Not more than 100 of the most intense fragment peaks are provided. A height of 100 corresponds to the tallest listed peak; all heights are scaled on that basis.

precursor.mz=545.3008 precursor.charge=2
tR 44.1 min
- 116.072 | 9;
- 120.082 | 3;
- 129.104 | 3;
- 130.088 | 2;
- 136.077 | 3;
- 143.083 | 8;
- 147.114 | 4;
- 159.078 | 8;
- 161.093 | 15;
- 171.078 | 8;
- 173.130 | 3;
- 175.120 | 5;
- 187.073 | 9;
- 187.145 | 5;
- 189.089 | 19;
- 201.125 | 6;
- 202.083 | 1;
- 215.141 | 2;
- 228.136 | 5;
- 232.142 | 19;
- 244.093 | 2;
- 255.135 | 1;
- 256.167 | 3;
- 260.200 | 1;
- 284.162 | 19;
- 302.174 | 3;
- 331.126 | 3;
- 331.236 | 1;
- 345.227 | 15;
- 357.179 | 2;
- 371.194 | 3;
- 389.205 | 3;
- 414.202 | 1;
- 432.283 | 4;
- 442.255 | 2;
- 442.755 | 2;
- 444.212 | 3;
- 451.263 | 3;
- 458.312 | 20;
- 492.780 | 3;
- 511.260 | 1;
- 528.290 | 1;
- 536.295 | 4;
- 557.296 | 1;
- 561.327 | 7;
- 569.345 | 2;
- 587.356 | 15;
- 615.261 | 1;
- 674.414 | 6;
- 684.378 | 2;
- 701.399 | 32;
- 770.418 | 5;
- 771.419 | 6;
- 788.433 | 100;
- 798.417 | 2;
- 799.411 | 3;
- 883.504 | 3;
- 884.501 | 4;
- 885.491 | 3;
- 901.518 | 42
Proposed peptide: STLSNQ[Deamidated]LLGR (98%)
Mods: deamidation on Q6; Formula: C45H80N14O17; Theoretical neutral mass: 1088.5826 Da; Precursor error: +4.1 ppm; Protein match: GTPase Era, mitochondrial (ERAL1, O75616); Protein positions: 127-136; Protein's organism: Homo sapiens; Stretches of unproven order: S1-T2
Marked peaks: 161.093 (a2), 171.078 (b2-H2O), 173.130 (LS-CO internal), 175.120 (y1), 187.145 (TL-CO internal), 189.089 (b2), 201.125 (LS internal), 202.083 (SN internal), 215.141 (TL internal), 232.142 (y2), 244.093 (NQ[Deamidated] internal), 284.162 (b3-H2O), 302.174 (b3), 331.126 (SNQ[Deamidated] internal), 345.227 (y3), 357.179 (NQ[Deamidated]L internal), 371.194 (b4-H2O), 389.205 (b4), 442.255 (y8-H2O 2+), 442.755 (y8-H2O 2+ isotope), 444.212 (LSNQ[Deamidated] internal), 451.263 (y8 2+), 458.312 (y4), 492.780 (y9-H2O 2+), 536.295 (precursor-H2O 2+), 587.356 (y5), 615.261 (b6-NH3), 684.378 (y6-NH3), 701.399 (y6), 770.418 (y7-H2O), 788.433 (y7), 883.504 (y8-H2O), 901.518 (y8)

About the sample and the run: The sample under study is from Homo sapiens. Proteins were subjected to digestion with trypsin. The fragmentation method was HCD.